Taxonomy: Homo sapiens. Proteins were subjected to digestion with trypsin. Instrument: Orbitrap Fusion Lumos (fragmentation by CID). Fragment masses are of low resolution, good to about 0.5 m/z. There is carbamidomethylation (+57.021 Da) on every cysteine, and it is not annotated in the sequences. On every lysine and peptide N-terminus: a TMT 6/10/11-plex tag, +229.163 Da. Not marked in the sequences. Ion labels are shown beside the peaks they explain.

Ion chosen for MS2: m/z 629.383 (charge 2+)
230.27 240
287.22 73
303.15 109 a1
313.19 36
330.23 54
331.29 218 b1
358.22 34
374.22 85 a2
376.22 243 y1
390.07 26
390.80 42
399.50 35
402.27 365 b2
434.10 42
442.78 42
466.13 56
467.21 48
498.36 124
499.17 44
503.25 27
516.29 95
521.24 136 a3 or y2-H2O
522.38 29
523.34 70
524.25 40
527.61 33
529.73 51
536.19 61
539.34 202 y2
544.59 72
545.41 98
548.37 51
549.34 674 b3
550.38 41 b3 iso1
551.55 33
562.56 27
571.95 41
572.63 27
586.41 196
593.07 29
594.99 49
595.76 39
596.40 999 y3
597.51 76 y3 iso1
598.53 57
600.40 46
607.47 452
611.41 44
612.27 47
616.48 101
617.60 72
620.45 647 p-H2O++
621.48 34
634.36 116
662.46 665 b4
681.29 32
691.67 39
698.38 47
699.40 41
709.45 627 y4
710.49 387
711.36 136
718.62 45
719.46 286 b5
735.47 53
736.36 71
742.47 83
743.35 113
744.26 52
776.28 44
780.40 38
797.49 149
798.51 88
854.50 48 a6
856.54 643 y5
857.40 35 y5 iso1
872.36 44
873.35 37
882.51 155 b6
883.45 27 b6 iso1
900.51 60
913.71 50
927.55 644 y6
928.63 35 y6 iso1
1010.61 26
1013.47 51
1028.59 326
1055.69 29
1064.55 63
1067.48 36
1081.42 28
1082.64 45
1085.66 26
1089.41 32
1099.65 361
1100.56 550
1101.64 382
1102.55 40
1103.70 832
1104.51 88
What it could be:
- TAFLGYK (confident, 99%)
Chemical formula: C55[13C]8H98N10[15N]2O14
Calculated monoisotopic mass: 1256.7535 Da
Bond coverage: 6 of 6
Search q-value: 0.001
Precursor neutral mass: 1256.751 Da
Specificity: one end was not made by the enzyme
Stretches of unproven order: none